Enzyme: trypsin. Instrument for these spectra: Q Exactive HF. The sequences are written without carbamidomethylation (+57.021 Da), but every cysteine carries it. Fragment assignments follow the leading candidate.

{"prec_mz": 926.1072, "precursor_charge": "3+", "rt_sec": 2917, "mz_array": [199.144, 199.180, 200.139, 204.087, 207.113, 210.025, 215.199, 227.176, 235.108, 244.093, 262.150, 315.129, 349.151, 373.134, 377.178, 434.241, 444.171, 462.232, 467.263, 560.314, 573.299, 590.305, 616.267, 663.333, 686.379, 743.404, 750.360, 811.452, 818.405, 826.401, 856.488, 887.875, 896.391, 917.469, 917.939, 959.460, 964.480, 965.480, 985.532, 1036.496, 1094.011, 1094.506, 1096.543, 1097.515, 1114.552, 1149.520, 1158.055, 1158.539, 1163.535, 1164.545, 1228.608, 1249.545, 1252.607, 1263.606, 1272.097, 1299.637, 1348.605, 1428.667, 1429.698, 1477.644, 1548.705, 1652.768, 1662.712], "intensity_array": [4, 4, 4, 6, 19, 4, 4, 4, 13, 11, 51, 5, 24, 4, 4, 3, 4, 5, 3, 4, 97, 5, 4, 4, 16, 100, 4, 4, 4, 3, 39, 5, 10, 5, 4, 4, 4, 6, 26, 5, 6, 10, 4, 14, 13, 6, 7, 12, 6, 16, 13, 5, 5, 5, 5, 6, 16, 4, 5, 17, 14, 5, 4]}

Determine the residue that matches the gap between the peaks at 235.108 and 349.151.
With a residue mass of 114.043, asparagine (N) matches the gap of 114.043.

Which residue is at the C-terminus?
Arginine (R)

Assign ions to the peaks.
{"262.150": "y2 +SR", "377.178": "y3 +D", "573.299": "y5 +PV", "686.379": "y6 +L", "743.404": "y7 +G", "856.488": "y8 +L", "985.532": "y9 +E", "1228.608": "y11 +NE", "1299.637": "y12 +A", "1036.496": "y19^2", "1094.011": "y20^2 +D", "1158.055": "y21^2 +Q", "235.108": "b2 +AY", "349.151": "b3 +N", "462.232": "b4 +L", "1249.545": "b11", "1348.605": "b12 +V", "1477.644": "b13 +E", "1548.705": "b14 +A", "1662.712": "b15 +N", "896.391": "b16^2 +E", "1096.543": "y10-H2O", "1149.520": "y21-NH3^2", "616.267": "b11-H2O^2", "887.875": "b16-NH3^2", "207.113": "a2", "434.241": "a4", "244.093": "int QD", "315.129": "int EAN", "373.134": "int NEE", "444.171": "int EANE", "1094.506": "y20^2 isotope"}

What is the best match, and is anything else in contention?
AYNLQDDGRDTVEANEELGLPVDSR
Reliability: very strong

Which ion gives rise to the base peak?
m/z 743.404 is due to y7, that is, the last 7 residues (GLPVDSR), charge 1+.

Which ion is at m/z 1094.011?
At m/z 1094.011: y20^2, corresponding to the last 20 residues (DDGRDTVEANEELGLPVDSR), charge 2+.

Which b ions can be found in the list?
b2, b3, b4, b11, b12, b13, b14, b15 and b16.

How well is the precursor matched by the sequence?
With a calculated m/z of 926.1055, the error comes to +1.8 ppm.